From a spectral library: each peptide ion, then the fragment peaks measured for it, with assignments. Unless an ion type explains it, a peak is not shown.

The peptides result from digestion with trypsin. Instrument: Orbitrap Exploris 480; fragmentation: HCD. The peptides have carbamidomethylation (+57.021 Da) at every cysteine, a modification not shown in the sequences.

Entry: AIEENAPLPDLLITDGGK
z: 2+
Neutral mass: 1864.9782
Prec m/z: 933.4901
m/e|Relative intensity [%]|Ion
102.055|4|imm E
129.102|4|y1-H2O
147.112|5|y1
157.133|18|a2
183.148|5|int PL-CO
185.128|18|b2
211.143|5|int PL
241.081|5|int EE-H2O
243.133|4|int IE
259.092|7|int EE
261.156|6|y3
314.170|9|b3
315.131|4|int ENA
355.124|11|int EEN-H2O
373.134|8|int EEN
376.182|4|y4
439.257|3|int LPDL
443.214|6|b4
477.230|17|y5
540.227|6|b5-NH3
552.341|4|int PDLLI
557.253|6|b5
590.315|10|y6
600.302|3|a6
610.277|3|b6-H2O
611.267|9|b6-NH3
619.846|3|y12²⁺
628.293|28|b6
703.398|7|y7
816.483|6|y8
924.973|4|p-NH3²⁺
1028.560|46|y10
1141.648|5|y11
1238.699|100|y12
1309.729|15|y13
1423.782|8|y14
1424.781|8|y14 M+1
Match confidence: 0.90

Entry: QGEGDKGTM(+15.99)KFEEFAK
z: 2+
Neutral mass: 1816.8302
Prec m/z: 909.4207
m/e|Relative intensity [%]|Ion
129.102|7|y1-H2O
130.086|1|y1-NH3
147.113|3|y1
186.087|1|b2
218.150|5|y2
315.129|2|b3
365.218|6|y3
469.164|3|b5-H2O
470.154|2|b5-NH3
487.175|2|b5
494.260|3|y4
597.269|2|b6-H2O
623.300|2|y5
634.332|2|y11-CH4SO²⁺
666.337|5|y11²⁺
718.808|1|b13-NH3²⁺
752.360|4|y13²⁺
756.313|1|b8-NH3
770.374|2|y6
791.842|2|b14-H2O²⁺
792.337|3|b14-NH3²⁺
800.847|2|b14²⁺
816.881|1|y14²⁺
827.362|4|b15-H2O²⁺
827.854|6|b15-NH3²⁺
836.370|5|b15²⁺
845.396|4|y15²⁺
877.423|26|p-CH4SO²⁺
898.461|1|y7
900.420|35|p-H2O²⁺
900.911|100|p-NH3²⁺
1031.447|1|b10-NH3
1139.569|3|y10-CH4SO
1203.574|5|y10
1267.663|1|y11-CH4SO
1331.657|4|y11
1436.608|2|b13-NH3
Match confidence: 0.99

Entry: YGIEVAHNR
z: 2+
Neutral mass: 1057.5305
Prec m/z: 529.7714
m/e|Relative intensity [%]|Ion
102.055|4|imm E
110.071|6|imm H
136.075|59|imm Y
143.118|11|int GI-CO
171.113|9|int GI
175.119|12|y1
193.097|6|a2
201.123|6|int EV-CO
215.138|5|int IE-CO
221.092|29|b2
229.118|4|int EV
243.133|10|int IE
249.131|2|y4²⁺
272.132|2|y2-NH3
289.160|14|y2
298.666|6|y5²⁺
300.155|9|int GIE
334.176|13|b3
354.181|10|y6-H2O²⁺
363.188|12|y6²⁺
399.225|3|int GIEV
409.192|2|y3-NH3
419.730|20|y7²⁺
426.220|25|y3
448.240|28|y8²⁺
463.218|14|b4
480.229|3|y4-NH3
497.257|68|y4
520.765|6|p-H2O²⁺
521.258|9|p-NH3²⁺
534.295|4|a5
562.289|3|b5
579.302|3|y5-NH3
596.326|64|y5
707.358|9|y6-H2O
708.347|6|y6-NH3
725.368|100|y6
770.383|2|b7
838.452|15|y7
877.458|2|y8-H2O
878.450|3|y8-NH3
895.473|37|y8
Match confidence: 0.99

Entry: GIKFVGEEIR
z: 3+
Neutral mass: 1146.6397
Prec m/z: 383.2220
m/e|Relative intensity [%]|Ion
102.055|31|imm E
120.081|44|imm F
141.102|11|b3-H2O²⁺
143.118|100|a2
158.093|6|y1-NH3
159.076|8|int GE-CO
171.112|12|b2
175.119|39|y1
187.071|12|int GE
242.185|8|int IK
276.169|7|int KF
288.202|52|y2
299.208|6|b3
399.236|10|y3-H2O
417.245|53|y3
428.266|9|b4-H2O
446.276|27|b4
480.265|6|y8-H2O²⁺
480.764|6|y8-NH3²⁺
489.273|24|y8²⁺
528.275|10|y4-H2O
546.283|21|y4
585.297|15|y5-H2O
602.366|10|b6
603.308|53|y5
702.377|24|y6
849.444|24|y7
Match confidence: 0.99

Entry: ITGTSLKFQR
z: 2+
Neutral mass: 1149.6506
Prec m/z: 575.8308
m/e|Relative intensity [%]|Ion
101.071|29|imm Q
175.119|39|y1
187.144|41|a2
215.138|27|b2
450.246|19|y3
468.765|37|y8²⁺
510.285|18|y9-H2O²⁺
519.290|100|y9²⁺
566.824|42|p-H2O²⁺
567.319|39|p-NH3²⁺
578.341|25|y4
936.525|76|y8
1037.574|37|y9
Match confidence: 0.98